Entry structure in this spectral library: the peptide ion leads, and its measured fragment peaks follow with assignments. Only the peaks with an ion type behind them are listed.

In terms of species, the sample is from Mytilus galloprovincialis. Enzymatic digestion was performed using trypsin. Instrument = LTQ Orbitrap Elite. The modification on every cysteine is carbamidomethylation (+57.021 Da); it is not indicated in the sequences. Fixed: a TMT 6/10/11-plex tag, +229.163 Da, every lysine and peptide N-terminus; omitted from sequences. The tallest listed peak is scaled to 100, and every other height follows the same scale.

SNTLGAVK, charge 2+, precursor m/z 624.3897
> 230.170 = 100 cleaved tag
> 289.207 = 11 a1
> 317.203 = 15 b1
> 376.276 = 50 y1
> 431.246 = 19 b2
> 475.345 = 20 y2
> 532.294 = 22 b3
> 603.403 = 42 y4
> 617.378 = 13 a4
> 645.376 = 24 b4
> 702.398 = 31 b5
> 716.486 = 30 y5
> 745.442 = 11 a6
> 773.437 = 44 b6
> 817.537 = 19 y6
> 872.501 = 27 b7
Reliability: confident